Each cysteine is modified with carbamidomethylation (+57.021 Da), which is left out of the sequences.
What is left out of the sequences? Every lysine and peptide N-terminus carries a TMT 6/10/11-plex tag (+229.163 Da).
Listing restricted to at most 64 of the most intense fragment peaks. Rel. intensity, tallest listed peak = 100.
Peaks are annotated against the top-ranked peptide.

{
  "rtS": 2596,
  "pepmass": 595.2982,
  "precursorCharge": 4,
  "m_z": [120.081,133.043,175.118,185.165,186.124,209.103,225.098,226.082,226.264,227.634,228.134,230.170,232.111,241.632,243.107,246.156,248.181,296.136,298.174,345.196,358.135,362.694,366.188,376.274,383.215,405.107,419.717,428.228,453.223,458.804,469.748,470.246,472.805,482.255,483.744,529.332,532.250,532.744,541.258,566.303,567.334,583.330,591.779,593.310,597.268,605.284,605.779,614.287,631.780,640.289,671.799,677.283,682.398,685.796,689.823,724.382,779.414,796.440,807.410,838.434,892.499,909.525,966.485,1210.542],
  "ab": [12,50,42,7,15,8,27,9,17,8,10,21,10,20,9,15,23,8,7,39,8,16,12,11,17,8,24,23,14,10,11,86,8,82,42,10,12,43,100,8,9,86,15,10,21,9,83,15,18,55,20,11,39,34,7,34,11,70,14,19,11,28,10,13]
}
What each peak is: 175.12: y1 +R; 246.16: y2 +A; 383.22: y3 +H; 470.25: y4 +S; 583.33: y5 +I; 682.40: y6 +V; 228.13: y6³⁺; 796.44: y7 +N; 909.53: y8 +L; 345.20: b1 +N[Deamidated]; 482.26: b2 +H; 241.63: b2²⁺; 298.17: b3²⁺ +I; 724.38: b4 +E; 362.69: b4²⁺; 419.72: b5²⁺ +N; 966.49: b6 +Q; 483.74: b6²⁺; 541.26: b7²⁺ +D; 1210.54: b8 +E; 605.78: b8²⁺; 685.80: b9²⁺ +C; 366.19: y3-NH3; 453.22: y4-NH3; 566.30: y5-NH3; 779.41: y7-NH3; 892.50: y8-NH3; 532.25: b7-H2O²⁺; 532.74: b7-NH3²⁺; 597.27: b8-NH3²⁺; 677.28: b9-NH3²⁺; 209.10: internal-HA; 225.10: internal-SH; 243.11: internal-NQ; 296.14: internal-SHA; 358.14: internal-NQD; 405.11: internal-DEC; 133.04: imm. C(cam); 230.17: intact tag
Sequence: N[Deamidated]HIENQDECVLNVISHAR [99%]
Modified residues: deamidation on N1; Theoretical neutral mass: 2377.1647 Da; Explained intensity: 76%; Backbone bonds with an ion: 17 of 17; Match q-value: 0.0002; Protein match: Large ribosomal subunit protein mL37 (MRPL37, Q9BZE1); Residues: 145-162; Measured neutral mass: 2377.164 Da; Order not shown by the fragments: none

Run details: Sample origin: Homo sapiens. Experimental condition: strain: SaOS-2; material: osteosarcoma cells; tmt mix: MST4 overexpression and empty vector control, three replicates each. Cleavage enzyme: trypsin. Data were collected with HCD fragmentation on Orbitrap Fusion.